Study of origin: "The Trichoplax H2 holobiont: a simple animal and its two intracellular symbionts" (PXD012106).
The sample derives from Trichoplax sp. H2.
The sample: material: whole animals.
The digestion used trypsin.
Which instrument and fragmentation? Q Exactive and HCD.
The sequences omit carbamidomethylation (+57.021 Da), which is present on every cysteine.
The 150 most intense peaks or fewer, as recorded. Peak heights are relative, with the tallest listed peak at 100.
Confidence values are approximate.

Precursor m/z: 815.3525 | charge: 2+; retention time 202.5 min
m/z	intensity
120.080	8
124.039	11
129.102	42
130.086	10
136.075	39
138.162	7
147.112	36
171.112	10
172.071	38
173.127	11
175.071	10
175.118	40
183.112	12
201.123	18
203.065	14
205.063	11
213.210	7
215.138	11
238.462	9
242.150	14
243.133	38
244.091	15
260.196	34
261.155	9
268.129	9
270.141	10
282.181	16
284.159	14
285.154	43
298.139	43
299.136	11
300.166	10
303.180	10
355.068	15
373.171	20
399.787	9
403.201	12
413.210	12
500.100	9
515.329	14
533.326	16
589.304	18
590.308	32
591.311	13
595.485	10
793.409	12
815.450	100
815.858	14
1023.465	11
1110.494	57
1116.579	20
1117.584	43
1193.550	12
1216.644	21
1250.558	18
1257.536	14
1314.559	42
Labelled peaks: 129.102 is y1-H2O | 130.086 is y1-NH3 | 147.112 is y1 | 175.071 is a2 | 203.065 is b2 | 260.196 is y2 | 298.139 is b3-H2O | 373.171 is b4 | 533.326 is y5 | 793.409 is y7 | 1023.465 is y9 | 1110.494 is y10 | 1250.558 is y12-CH4SO | 1257.536 is y11 | 1314.559 is y12
Call: DSLGM(ox)SDDEMSSVLK [99%]
Modifications: oxidation on M5; Theoretical neutral mass: 1628.6910 Da; Error: -0.3 ppm; Matched intensity: 33%; Bond coverage: 9 of 14; Protein match: 6-phosphogluconate dehydrogenase, decarboxylating (TRIADDRAFT_64046, B3S0A8); Measured neutral mass: 1628.690 Da